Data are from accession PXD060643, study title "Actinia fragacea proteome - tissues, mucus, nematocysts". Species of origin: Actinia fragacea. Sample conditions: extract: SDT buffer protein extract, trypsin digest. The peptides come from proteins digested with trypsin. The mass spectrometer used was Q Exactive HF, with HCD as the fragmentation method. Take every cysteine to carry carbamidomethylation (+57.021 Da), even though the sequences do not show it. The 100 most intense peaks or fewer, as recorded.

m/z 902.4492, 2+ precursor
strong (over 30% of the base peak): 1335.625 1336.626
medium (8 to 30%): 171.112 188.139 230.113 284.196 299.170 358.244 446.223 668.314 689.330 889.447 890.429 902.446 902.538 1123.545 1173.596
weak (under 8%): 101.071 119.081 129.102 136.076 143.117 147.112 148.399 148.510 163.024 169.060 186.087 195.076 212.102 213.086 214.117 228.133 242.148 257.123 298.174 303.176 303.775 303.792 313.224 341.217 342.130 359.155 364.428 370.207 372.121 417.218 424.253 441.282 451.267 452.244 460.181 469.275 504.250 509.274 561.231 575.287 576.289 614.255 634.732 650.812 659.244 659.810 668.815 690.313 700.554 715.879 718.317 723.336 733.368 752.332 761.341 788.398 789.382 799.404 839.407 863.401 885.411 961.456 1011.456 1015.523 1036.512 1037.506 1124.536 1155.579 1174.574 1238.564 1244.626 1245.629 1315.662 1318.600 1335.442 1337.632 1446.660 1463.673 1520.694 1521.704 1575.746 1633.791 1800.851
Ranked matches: {"AVLGQPN[Deamidated]SFTVNASNAGR": "near certain, 99%"}
Mods: deamidation on N7; Calculated monoisotopic mass: 1802.8911 Da; Precursor mass error: -4.0 ppm; Share of listed intensity explained: 61%; Cleavages seen: 14 of 17; From protein: Filamin-A-like (LOC116305872, A0A6P8IWE9); Protein positions: 2847-2864; Measured neutral mass: 1802.884 Da; Residues the ladder does not order: A1-V2, A16-R18
Fragment assignments: Imm-Q (101.071), a2 (143.117), b2 (171.112), internal GQ (186.087), internal PN[Deamidated] (213.086), internal VN (214.117), b3 (284.196), internal LGQ (299.170), y3 (303.176), a4 (313.224), b4 (341.217), y4 (417.218), a5 (441.282), b5-18 (451.267), b5-17 (452.244), b5 (469.275), y5 (504.250), y6 (575.287), y6 M+1 (576.289), y13(2+) (668.314), y13(2+) M+1 (668.815), y7 (689.330), y14-18(2+) (723.336), y8 (788.398), y9 (889.447), precursor(2+) (902.446), y10 (1036.512), y10 M+1 (1037.506), y11 (1123.545), y12 (1238.564), y13-17 (1318.600), y13 (1335.625), y13 M+1 (1336.626), y13 M+2 (1337.632), y14-17 (1446.660), y14 (1463.673), y15 (1520.694), y15 M+1 (1521.704), y16 (1633.791)